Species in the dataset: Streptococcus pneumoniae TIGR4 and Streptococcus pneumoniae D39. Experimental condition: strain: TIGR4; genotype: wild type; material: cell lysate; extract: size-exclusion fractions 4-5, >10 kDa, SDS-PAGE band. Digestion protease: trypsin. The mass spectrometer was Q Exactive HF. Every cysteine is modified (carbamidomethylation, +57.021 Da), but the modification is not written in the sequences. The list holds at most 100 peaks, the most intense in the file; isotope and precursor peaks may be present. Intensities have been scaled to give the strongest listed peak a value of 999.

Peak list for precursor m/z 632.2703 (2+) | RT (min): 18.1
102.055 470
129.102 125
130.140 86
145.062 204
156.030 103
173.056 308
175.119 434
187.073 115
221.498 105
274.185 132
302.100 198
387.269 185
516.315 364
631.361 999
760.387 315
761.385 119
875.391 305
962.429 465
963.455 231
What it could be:
  DGESDEDELVR (prob. 0.99)
Modifications: none
Molecular formula: C49H78N14O25
Protein's organism: Streptococcus pneumoniae
Peak labels: [(102.055, "Imm-E"), (145.062, "a2"), (173.056, "b2"), (175.119, "y1"), (187.073, "GE internal"), (274.185, "y2"), (302.100, "b3"), (387.269, "y3"), (516.315, "y4"), (760.387, "y6"), (761.385, "y6 M+1"), (962.429, "y8")]